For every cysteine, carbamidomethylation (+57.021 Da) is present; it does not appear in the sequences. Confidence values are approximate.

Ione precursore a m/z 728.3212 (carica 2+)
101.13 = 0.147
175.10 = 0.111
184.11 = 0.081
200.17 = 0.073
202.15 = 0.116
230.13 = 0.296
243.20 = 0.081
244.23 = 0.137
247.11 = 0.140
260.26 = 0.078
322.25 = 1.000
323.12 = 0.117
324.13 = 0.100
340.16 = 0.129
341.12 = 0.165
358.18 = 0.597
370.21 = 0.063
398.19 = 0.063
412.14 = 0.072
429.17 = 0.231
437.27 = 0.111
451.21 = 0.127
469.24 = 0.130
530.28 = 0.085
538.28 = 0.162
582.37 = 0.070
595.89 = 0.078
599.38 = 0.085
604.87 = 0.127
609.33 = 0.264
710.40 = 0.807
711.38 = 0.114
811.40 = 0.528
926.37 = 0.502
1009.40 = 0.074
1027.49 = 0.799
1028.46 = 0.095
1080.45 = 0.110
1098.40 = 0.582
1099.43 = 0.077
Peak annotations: 175.10 is y1, 322.25 is y2, 437.27 is y3, 538.28 is y4, 609.33 is y5, 710.40 is y6, 811.40 is y7, 926.37 is y8, 1027.49 is y9, 1098.40 is y10, 230.13 is b2, 358.18 is b3, 429.17 is b4, 530.28 is b5, 1009.40 is y9-H2O, 1080.45 is y10-H2O, 604.87 is y11-H2O^2, 340.16 is b3-H2O, 341.12 is b3-NH3, 412.14 is b4-NH3, 202.15 is a2, 711.38 is y6 M+1, 1028.46 is y9 M+1, 1099.43 is y10 M+1
Proposed peptides:
* NDQATDTTATDFR (0.99)
Mods: none; Explained intensity: 82%; Cleavages seen: 11 of 12; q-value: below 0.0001; From protein: Uncharacterized protein (SPN3US_0032, G5DEC5); Position in protein: 295-307; Protein's organism: Salmonella phage

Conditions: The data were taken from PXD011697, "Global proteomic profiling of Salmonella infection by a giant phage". The sample material stems from Salmonella phage SPN3US. Conditions of this sample: material: cells; medium: M9CA medium with glucose. The peptides come from proteins digested with trypsin. Data were collected on Orbitrap Fusion Lumos. Expect fragment mass errors of up to 0.5 m/z.